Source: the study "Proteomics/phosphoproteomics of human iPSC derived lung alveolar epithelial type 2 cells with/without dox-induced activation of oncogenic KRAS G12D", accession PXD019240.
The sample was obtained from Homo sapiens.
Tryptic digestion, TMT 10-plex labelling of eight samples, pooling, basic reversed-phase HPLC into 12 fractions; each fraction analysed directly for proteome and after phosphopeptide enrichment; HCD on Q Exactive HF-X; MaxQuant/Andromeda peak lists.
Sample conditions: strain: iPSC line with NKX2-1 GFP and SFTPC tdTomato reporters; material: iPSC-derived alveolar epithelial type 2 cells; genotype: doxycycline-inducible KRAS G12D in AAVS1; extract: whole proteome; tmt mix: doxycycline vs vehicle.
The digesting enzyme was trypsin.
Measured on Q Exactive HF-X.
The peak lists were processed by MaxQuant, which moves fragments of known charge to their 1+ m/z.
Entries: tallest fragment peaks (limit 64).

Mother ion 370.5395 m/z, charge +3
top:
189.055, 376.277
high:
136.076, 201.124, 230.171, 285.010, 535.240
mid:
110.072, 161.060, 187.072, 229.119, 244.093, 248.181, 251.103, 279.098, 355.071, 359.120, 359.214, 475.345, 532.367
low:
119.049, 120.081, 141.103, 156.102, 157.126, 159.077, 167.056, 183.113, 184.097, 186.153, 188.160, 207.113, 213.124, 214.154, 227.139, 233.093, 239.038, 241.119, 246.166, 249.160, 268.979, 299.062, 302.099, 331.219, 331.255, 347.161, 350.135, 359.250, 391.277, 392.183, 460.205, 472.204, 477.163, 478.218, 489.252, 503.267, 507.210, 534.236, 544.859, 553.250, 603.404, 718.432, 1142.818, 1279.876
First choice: DLYDAGVK(+229.16) (prob. 99%)
Mods: a TMT 6/10/11-plex tag on K8 | Molecular formula: C47[13C]4H81N10[15N]O16 | Theoretical neutral mass: 1108.5967 Da | Error: -0.1 ppm | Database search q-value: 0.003 | Measured neutral mass: 1108.597 Da | Residues the ladder does not order: D1-L2
Ion assignments: {"immonium Y": 136.08, "internal-DA-CO": 159.08, "internal-DA": 187.07, "a2": 201.12, "b2": 229.12, "cleaved tag": 230.17, "internal-DAG": 244.09, "internal-YD-CO": 251.10, "internal-YD": 279.10, "internal-YDA": 350.14, "y1-NH3": 359.25, "y1": 376.28, "b3": 392.18, "y2": 475.35, "b4": 507.21, "y3": 532.37, "y4": 603.40, "y5": 718.43}